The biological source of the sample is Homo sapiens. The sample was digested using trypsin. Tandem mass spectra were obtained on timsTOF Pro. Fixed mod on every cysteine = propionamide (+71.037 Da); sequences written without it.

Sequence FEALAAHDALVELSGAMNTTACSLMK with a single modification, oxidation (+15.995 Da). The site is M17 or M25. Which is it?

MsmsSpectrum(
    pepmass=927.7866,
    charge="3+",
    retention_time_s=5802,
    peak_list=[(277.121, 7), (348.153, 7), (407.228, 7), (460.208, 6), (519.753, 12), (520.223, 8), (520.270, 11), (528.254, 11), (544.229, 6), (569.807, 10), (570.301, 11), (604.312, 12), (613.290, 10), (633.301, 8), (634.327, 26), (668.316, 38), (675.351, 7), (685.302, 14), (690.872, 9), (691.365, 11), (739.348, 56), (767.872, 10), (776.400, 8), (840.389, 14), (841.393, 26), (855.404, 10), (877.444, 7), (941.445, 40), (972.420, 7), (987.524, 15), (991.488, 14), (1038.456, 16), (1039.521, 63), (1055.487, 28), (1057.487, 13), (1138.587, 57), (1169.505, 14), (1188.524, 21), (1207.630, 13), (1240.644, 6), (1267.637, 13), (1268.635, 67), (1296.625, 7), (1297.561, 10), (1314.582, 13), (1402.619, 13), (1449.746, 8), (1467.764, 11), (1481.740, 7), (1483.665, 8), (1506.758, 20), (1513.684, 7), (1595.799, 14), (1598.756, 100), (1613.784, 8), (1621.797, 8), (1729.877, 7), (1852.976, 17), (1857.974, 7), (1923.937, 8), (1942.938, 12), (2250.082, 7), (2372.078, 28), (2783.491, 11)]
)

The answer is M25, corresponding to FEALAAHDALVELSGAMNTTACSLM[Oxidation]K. y(5) at 668.316, y(6) at 739.348 and y(8) at 941.445 will fit M25 but will not fit M17.

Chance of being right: 99%
Fragment assignments:
277.121  b(2)
348.153  b(3)
407.228  y(3)
520.270  b(10)++
528.254  y(9)++
569.807  b(11)++
604.312  y(5)-CH4SO
634.327  b(12)++
668.316  y(5)
675.351  y(6)-CH4SO
690.872  b(13)++
739.348  y(6)
776.400  y(7)-CH4SO
840.389  y(7)
855.404  b(8)
877.444  y(8)-CH4SO
941.445  y(8)
991.488  y(9)-CH4SO
1038.456  y(9)-NH3
1039.521  b(10)
1055.487  y(9)
1138.587  b(11)
1169.505  y(10)-NH3
1267.637  b(12)
1297.561  y(12)-NH3
1314.582  y(12)
1449.746  b(14)-H2O
1467.764  b(14)
1506.758  b(15)-H2O
1595.799  b(16)
1923.937  b(19)-H2O
2250.082  y(21)